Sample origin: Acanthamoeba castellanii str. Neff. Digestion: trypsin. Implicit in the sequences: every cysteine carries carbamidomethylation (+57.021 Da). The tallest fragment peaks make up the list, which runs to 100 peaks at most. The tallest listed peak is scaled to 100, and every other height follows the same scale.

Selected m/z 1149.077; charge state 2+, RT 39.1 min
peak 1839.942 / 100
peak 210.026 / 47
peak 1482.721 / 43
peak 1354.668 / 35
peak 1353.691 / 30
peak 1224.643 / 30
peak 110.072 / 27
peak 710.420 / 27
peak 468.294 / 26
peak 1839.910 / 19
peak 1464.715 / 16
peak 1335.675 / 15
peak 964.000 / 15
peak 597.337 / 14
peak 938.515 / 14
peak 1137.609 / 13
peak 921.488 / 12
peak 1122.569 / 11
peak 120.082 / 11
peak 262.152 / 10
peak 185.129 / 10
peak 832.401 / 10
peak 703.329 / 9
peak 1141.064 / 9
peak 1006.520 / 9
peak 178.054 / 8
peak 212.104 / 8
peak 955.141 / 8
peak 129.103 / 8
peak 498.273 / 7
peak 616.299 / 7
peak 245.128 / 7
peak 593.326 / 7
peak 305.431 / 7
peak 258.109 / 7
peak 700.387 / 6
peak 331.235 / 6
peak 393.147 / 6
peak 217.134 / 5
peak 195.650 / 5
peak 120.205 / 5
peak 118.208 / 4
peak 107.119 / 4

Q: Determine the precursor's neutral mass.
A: M = (m/z − 1.00728) × 2 = 2296.139 Da.

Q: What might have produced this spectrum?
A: LAADSPFLEESAQEVLEHLAK
ID confidence: 90%

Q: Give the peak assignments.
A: imm. H = 110.072, imm. F = 120.082, y1-H2O = 129.103, b2 = 185.129, internal-PF-CO = 217.134, internal-PF = 245.128, internal-QE = 258.109, y3 = 331.235, y4 = 468.294, y5 = 597.337, internal-PFLEE = 616.299, internal-PFLEES = 703.329, y6 = 710.420, y8-NH3 = 921.488, y8 = 938.515, y17++ = 964.000, y10 = 1137.609, y11 = 1224.643, y12-H2O = 1335.675, y12 = 1353.691, y13-H2O = 1464.715, y13 = 1482.721, y16 = 1839.942

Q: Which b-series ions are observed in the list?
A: b2.

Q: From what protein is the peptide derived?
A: CBS domain containing protein (ACA1_195240, L8H5D8), residues 61 to 81.

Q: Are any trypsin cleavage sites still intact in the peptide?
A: No missed cleavages.

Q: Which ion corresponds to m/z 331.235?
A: The ion y3 accounts for m/z 331.235: the last 3 residues (LAK), charge 1+.